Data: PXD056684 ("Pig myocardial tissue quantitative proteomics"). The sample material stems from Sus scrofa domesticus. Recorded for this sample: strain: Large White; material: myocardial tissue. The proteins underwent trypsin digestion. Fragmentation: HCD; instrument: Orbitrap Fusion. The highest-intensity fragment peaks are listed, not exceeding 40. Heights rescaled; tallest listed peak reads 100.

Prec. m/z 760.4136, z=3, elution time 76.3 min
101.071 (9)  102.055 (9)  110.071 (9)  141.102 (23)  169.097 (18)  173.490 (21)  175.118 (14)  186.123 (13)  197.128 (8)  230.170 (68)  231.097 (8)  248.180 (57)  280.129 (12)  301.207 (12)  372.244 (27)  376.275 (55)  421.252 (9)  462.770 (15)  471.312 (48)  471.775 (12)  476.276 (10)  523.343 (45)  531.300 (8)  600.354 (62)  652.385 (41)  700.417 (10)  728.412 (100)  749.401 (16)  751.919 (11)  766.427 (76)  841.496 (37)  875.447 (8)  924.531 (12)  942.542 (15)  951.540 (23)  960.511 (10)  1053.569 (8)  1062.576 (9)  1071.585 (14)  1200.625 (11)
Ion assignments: y1 376.28, b5 728.41, b6 841.50, b7 942.54, b8 1071.59, b7-18 924.53, b8-18 1053.57, a5 700.42, immonium Q 101.07, immonium E 102.06, cleaved tag 230.17
Call: [TMT6plex]-DIVGNLTELESEVQM[Oxidation]K[TMT6plex]
Estimated confidence: fairly high, 90%
Other possibilities: none in contention
Elemental formula: C92[13C]8H169N21[15N]2O34S
Monoisotopic mass: 2278.2132 Da
Intensity explained: 35%
Backbone bonds with an ion: 5 of 15
Taxon: Sus scrofa